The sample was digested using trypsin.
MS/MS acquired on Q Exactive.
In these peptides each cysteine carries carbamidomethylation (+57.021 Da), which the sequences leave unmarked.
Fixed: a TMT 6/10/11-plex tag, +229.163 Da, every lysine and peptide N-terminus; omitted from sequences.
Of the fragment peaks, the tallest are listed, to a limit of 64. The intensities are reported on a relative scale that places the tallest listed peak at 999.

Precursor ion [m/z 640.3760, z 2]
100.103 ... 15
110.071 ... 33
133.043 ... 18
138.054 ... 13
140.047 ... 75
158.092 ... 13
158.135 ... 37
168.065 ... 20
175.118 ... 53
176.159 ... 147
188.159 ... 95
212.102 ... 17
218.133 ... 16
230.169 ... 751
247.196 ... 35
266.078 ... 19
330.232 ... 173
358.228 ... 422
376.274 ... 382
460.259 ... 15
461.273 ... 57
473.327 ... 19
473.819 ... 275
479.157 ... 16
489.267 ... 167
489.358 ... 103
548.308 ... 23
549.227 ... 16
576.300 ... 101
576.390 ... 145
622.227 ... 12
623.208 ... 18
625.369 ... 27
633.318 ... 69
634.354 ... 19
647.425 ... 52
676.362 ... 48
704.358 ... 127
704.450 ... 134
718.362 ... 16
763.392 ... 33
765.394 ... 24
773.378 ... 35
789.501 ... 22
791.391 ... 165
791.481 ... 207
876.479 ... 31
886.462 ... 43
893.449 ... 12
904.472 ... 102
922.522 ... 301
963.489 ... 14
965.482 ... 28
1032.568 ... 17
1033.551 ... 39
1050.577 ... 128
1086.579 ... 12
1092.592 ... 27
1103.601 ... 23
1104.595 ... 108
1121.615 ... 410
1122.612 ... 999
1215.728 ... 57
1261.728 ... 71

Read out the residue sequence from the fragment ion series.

Precursor: m/z 640.3760; charge: 2+; neutral mass: 1278.737 Da.

Reading from the C-terminal end, the y series starts at water plus a proton (19.018):
y1 376.274: +357.256 = K(+229.16)
y2 489.358: +113.084 = L/I
y3 576.390: +87.032 = S
y4 647.425: +71.035 = A
y5 704.450: +57.025 = G
y6 791.481: +87.031 = S
y7 922.522: +131.041 = M
MH+ exceeds the last y ion by 357.22, corresponding to Q with the terminal +229.16

The b series is read from the N-terminus and starts from a proton (1.007):
b1 358.228: +357.221 = Q with the terminal +229.16
b2 489.267: +131.039 = M
b3 576.300: +87.033 = S
b4 633.318: +57.018 = G
b5 704.358: +71.040 = A
b6 791.391: +87.033 = S
b7 904.472: +113.081 = L/I
From the final b ion to the full peptide (MH+, water subtracted): 357.26 = K(+229.16)

We match the spectrum to QMSGASIK, calculated mass 1278.737 Da. The ladders do not distinguish L from I.

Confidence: very strong, 99%
Annotated peaks: 230.169 = whole tag, 330.232 = a1+, 358.228 = b1+, 376.274 = y1+, 461.273 = a2+, 489.267 = b2+, 489.358 = y2+, 548.308 = a3+, 576.300 = b3+, 576.390 = y3+, 633.318 = b4+, 647.425 = y4+, 676.362 = a5+, 704.358 = b5+, 704.450 = y5+, 763.392 = a6+, 773.378 = b6-H2O+, 791.391 = b6+, 791.481 = y6+, 876.479 = a7+, 886.462 = b7-H2O+, 904.472 = b7+, 922.522 = y7+